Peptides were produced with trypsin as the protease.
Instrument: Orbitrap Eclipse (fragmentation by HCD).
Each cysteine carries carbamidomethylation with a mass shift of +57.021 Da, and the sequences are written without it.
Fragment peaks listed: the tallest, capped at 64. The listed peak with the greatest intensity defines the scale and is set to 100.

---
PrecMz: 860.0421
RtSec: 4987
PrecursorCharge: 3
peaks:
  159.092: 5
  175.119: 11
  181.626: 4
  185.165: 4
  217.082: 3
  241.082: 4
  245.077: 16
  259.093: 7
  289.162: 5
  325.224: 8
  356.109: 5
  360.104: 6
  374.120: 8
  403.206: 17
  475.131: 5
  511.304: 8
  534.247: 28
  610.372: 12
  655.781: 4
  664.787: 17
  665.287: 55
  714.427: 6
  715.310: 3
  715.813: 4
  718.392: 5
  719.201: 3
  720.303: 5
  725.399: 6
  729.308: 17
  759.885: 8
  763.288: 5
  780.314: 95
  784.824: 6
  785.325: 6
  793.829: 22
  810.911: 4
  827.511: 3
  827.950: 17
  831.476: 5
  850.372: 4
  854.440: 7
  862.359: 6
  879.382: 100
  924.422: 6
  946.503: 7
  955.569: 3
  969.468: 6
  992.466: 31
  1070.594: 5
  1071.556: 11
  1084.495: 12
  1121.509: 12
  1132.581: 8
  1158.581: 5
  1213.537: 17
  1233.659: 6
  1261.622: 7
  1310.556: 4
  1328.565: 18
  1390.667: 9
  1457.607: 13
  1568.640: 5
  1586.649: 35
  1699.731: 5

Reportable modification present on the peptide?
None to report.

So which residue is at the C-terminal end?
R, that is, arginine.

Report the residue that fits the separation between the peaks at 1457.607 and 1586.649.
For a gap of 129.042, the match is glutamate (E), with residue mass 129.043.

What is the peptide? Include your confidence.
1. KPVWVDEDDEDEEIVDMMNNR (0.99)

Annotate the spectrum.
- y1, 175.119
- y2, 289.162
- y3, 403.206
- y4, 534.247
- y5, 665.287
- y6, 780.314
- y7, 879.382
- y8, 992.466
- y9, 1121.509
- b3, 325.224
- b4, 511.304
- b5, 610.372
- b6, 725.399
- b7, 854.440
- b8, 969.468
- b9, 1084.495
- b10, 1213.537
- b11, 1328.565
- b11^2, 664.787
- b12, 1457.607
- b12^2, 729.308
- b13, 1586.649
- b13^2, 793.829
- b14, 1699.731
- b14^2, 850.372
- y6-NH3, 763.288
- y7-NH3, 862.359
- b11-H2O, 1310.556
- b11-H2O^2, 655.781
- b12-H2O^2, 720.303
- b13-H2O, 1568.640
- b13-H2O^2, 784.824
- internal DE-CO, 217.082
- internal EE-H2O, 241.082
- internal DE, 245.077
- internal EE, 259.093
- internal EDE-H2O, 356.109
- internal DED, 360.104
- internal EDE, 374.120
- internal DEDD, 475.131
- immonium W, 159.092
- b13-H2O^2 isotope, 785.325
Apparently also in the isolation window: FAQQQTGYPPQVYDQINQIAIR, charge 3, m/z 860.11; its peaks: y6 714.427, y7 827.511, b8 924.422, y8 955.569, y9 1070.594, y10 1233.659